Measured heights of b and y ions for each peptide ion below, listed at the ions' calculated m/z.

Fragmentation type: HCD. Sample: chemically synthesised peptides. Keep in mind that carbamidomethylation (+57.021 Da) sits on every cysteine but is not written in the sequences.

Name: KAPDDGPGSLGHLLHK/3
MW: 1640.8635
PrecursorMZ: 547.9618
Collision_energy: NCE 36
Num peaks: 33
147.113 41 y1
200.139 44 b2
284.172 100 y2
324.203 19 y5^2
352.714 12 y6^2
397.256 38 y3
409.256 4 y7^2
412.219 11 b4
452.772 4 y8^2
510.340 39 y4
527.246 17 b5
529.809 37 y10^2
558.320 74 y11^2
566.773 24 b12^2
584.267 31 b6
615.833 34 y12^2
623.315 5 b13^2
647.399 26 y5
673.347 28 y13^2
704.420 94 y6
721.873 71 y14^2
738.342 15 b8
748.386 11 b15^2
757.392 14 y15^2
817.504 33 y7
825.374 24 b9
904.536 22 y8
961.558 30 y9
995.479 12 b11
1058.611 37 y10
1115.632 28 y11
1230.659 16 y12
1345.686 11 y13

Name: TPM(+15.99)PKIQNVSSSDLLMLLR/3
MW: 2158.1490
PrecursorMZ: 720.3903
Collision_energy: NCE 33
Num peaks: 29
175.119 14 y1
199.108 7 b2
288.203 6 y2
346.143 3 b3
401.287 12 y3
406.720 2 b7^2
443.196 1 b4
463.742 9 b8^2
513.276 12 b9^2
532.328 38 y4
556.792 7 b10^2
571.291 4 b5
645.412 40 y5
701.338 9 b13^2
757.880 1 b14^2
758.496 30 y6
812.433 9 b7
814.422 2 b15^2
873.523 25 y7
907.514 9 y16^2
926.476 20 b8
960.555 35 y8
981.032 2 y17^2
1025.545 7 b9
1029.558 5 y18^2
1047.587 58 y9
1134.619 100 y10
1233.687 9 y11
1347.730 4 y12

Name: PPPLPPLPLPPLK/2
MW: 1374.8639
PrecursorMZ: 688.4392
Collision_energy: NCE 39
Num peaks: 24
147.113 20 y1
195.113 25 b2
260.197 7 y2
292.166 6 b3
332.723 2 y6^2
357.250 24 y3
405.250 30 b4
437.792 3 y8^2
454.302 100 y4
486.318 24 y9^2
502.302 7 b5
567.386 3 y5
591.386 9 y11^2
639.913 16 y12^2
664.439 20 y6
712.439 19 b7
777.523 3 y7
809.492 2 b8
874.576 13 y8
922.576 14 b9
971.629 31 y9
1084.713 7 y10
1181.766 16 y11
1278.818 3 y12

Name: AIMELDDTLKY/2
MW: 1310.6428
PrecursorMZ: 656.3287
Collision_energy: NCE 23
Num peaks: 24
182.081 29 y1
185.128 72 b2
310.176 26 y2
316.169 17 b3
423.260 4 y3
434.227 1 y7^2
445.212 23 b4
498.748 1 y8^2
524.308 5 y4
558.296 11 b5
564.268 100 y9^2
565.792 10 b10^2
620.810 7 y10^2
639.335 6 y5
673.323 4 b6
754.362 25 y6
788.349 2 b7
867.446 31 y7
889.397 7 b8
996.488 37 y8
1002.481 13 b9
1127.529 76 y9
1130.576 6 b10
1240.613 1 y10

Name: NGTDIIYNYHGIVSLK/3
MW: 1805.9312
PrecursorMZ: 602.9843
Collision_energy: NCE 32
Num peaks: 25
147.113 25 y1
172.072 25 b2
260.197 10 y2
273.119 10 b3
347.229 22 y3
377.235 12 y7^2
388.146 9 b4
446.297 13 y4
458.766 7 y8^2
501.230 2 b5
515.788 24 y9^2
559.381 3 y5
597.319 100 y10^2
616.403 39 y6
653.861 77 y11^2
710.403 18 y12^2
753.462 35 y7
767.917 19 y13^2
818.441 5 y14^2
830.920 5 b15^2
846.951 4 y15^2
916.525 17 y8
1030.568 30 y9
1193.631 35 y10
1306.715 7 y11

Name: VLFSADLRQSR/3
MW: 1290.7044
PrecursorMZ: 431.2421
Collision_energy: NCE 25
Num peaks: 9
175.119 1 y1
213.160 8 b2
330.201 12 y5^2
360.228 1 b3
387.714 1 y6^2
423.233 2 y7^2
466.749 12 y8^2
540.283 100 y9^2
596.825 23 y10^2